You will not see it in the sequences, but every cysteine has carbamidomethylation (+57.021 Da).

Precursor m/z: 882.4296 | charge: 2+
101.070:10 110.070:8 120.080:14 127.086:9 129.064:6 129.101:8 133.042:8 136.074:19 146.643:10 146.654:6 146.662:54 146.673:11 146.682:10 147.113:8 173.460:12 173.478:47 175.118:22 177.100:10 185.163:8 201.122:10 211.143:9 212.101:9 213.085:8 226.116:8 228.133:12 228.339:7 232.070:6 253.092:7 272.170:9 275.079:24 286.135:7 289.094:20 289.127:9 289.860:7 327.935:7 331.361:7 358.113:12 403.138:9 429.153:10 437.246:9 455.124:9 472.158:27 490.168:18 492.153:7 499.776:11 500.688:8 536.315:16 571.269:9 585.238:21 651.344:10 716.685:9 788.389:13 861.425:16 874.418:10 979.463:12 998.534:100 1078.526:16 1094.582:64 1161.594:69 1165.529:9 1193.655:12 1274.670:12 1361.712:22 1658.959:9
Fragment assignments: y1 (175.118); y3 (437.246); y4 (536.315); y5 (651.344); y6 (788.389); y8 (998.534); y8 2+ (499.776); y9 (1161.594); y10 (1274.670); y11 (1361.712); b2 (275.079); b3 (403.138); b4 (490.168); b4-H2O (472.158); b5-H2O (585.238); int(SI) (201.122); int(PL) (211.143); int(HD) (253.092); int(CQ) (289.094); Q immonium (101.070); H immonium (110.070); C(cam) immonium (133.042); Y immonium (136.074)
Matches: {"[+43.0058]-ACQSIYPLHDVYVR": "85%"}
Modified residues: carbamylation on the N-terminus; Formula: C78H118N22O23S; Calculated monoisotopic mass: 1762.8461 Da; Precursor mass error: -0.8 ppm; Protein's organism: Labeo rohita

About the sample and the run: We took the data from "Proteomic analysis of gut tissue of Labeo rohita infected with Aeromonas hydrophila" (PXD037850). Origin (species): Labeo rohita. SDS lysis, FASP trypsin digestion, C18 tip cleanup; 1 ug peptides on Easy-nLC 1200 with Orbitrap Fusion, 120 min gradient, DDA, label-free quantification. The sample: material: intestine tissue; treatment: vehicle (PBS injection); time: 48 hours post infection. Proteolytic enzyme: trypsin. The instrument was Orbitrap Fusion, and the fragmentation method was HCD.